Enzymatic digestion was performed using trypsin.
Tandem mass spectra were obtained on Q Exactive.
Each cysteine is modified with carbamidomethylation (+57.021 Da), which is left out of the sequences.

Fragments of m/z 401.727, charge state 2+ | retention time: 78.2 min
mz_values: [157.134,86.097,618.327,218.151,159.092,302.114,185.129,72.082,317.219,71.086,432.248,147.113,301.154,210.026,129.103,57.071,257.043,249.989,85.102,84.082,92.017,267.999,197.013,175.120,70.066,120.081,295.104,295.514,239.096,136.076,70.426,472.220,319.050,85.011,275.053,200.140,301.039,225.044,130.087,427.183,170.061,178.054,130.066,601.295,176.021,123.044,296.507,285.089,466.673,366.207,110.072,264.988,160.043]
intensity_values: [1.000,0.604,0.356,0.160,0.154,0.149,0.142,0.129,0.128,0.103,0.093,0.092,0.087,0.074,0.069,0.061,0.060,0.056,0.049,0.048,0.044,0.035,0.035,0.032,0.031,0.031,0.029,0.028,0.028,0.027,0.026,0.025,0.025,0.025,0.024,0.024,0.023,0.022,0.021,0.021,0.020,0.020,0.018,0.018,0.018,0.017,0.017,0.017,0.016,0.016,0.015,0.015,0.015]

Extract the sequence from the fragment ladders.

Neutral precursor mass: 801.439 Da, from m/z 401.727 at charge 2+.

y series, C-terminal end first, starting from the mass of water plus a proton (19.018):
y1 147.113: +128.095 = K
y2 218.151: +71.038 = A
y3 317.219: +99.068 = V
y4 432.248: +115.029 = D
y5 618.327: +186.079 = W
From: last y ion; to: whole peptide (MH+); difference: 184.12 = a gap (could be A + L/I, in either order)

Sequence with mass gaps: <gap 184.12>WDVAK.

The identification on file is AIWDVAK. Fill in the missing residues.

184.12 = AI (calculated 184.121)
Total: 801.438 Da calculated, 801.439 Da from the precursor.

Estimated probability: 99%
Interpreted peaks: 72.08 -> Imm-V | 84.08 -> Imm-K-NH3 | 86.10 -> Imm-L/I | 129.10 -> y1-H2O | 130.09 -> y1-NH3 | 147.11 -> y1 | 157.13 -> a2 | 159.09 -> Imm-W | 185.13 -> b2 | 200.14 -> y2-H2O | 218.15 -> y2 | 301.15 -> y5-NH3²⁺ | 302.11 -> internal WD | 317.22 -> y3 | 366.21 -> y6²⁺ | 432.25 -> y4 | 472.22 -> internal WDVA | 601.30 -> y5-NH3 | 618.33 -> y5